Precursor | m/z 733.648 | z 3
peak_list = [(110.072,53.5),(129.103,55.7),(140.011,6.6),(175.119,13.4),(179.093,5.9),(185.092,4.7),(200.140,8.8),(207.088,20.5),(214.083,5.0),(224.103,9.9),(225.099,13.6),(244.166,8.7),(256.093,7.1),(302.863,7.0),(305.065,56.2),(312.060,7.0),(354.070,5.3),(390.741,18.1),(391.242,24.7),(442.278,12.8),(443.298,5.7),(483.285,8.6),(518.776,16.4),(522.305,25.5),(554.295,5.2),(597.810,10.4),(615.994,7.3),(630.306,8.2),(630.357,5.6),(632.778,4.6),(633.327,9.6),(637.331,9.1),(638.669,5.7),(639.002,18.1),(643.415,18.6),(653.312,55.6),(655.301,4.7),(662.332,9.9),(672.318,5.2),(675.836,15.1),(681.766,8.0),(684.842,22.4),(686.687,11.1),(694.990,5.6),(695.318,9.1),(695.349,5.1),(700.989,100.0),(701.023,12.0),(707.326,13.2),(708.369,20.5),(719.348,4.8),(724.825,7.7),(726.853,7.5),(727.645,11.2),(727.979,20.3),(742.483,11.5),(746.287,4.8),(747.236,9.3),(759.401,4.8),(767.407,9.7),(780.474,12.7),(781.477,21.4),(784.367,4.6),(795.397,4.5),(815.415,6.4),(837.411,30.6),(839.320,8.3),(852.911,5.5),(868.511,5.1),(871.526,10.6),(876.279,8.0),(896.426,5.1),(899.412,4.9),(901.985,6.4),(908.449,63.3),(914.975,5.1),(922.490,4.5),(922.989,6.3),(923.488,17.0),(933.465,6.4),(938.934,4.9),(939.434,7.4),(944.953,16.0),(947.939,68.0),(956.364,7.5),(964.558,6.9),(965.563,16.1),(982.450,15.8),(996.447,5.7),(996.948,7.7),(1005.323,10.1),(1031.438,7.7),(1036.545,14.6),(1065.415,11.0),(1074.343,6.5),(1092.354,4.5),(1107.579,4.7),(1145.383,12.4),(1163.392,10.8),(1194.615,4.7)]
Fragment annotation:
m/z 110.072: imm. H
m/z 175.119: y1
m/z 200.140: int AK
m/z 207.088: b2-H3PO4
m/z 305.065: b2
m/z 518.776: y9²⁺
m/z 522.305: y4
m/z 554.295: y10²⁺
m/z 597.810: y11²⁺
m/z 632.778: b12-H3PO4²⁺
m/z 637.331: y5
m/z 662.332: y12²⁺
m/z 681.766: b12²⁺
m/z 700.989: precursor-H3PO4³⁺
m/z 708.369: y6
m/z 726.853: y13²⁺
m/z 727.645: precursor-H2O³⁺
m/z 727.979: precursor-NH3³⁺
m/z 746.287: b13²⁺
m/z 747.236: b6
m/z 784.367: y14²⁺
m/z 837.411: y7
m/z 839.320: b15²⁺
m/z 876.279: b7
m/z 899.412: y16²⁺
m/z 908.449: y8
m/z 938.934: y17-H2O²⁺
m/z 939.434: y17-NH3²⁺
m/z 947.939: y17²⁺
m/z 956.364: b17²⁺
m/z 982.450: y18-H3PO4²⁺
m/z 1005.323: b8
m/z 1031.438: y18²⁺
m/z 1036.545: y9
m/z 1065.415: b10-H3PO4
m/z 1074.343: b9-H2O
m/z 1092.354: b9
m/z 1107.579: y10
m/z 1145.383: b10-H2O
m/z 1163.392: b10
m/z 1194.615: y11
Top candidate: HS[Phospho]PTEDEESAKAEADAYIR [95%]
Mods: phosphorylation on S2
Molecular formula: C88H136N25O39P
Share of listed intensity explained: 53%
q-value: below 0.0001
Protein match: Microtubule-associated protein 1B (MAP1B, P46821)
Location: 969-987
Protein's organism: Homo sapiens
Precursor neutral mass: 2197.922 Da
Order not shown by the fragments: T4-E5, A16-Y17

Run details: The sample material stems from Homo sapiens. Recorded for this sample: material: brain tissue, entorhinal cortex; clinical group: Alzheimer's disease (Braak stage III-IV); extract: Fe(III)-IMAC phosphopeptide enrichment. The enzyme used for digestion was trypsin. MS instrument: Q Exactive HF | fragmentation: HCD.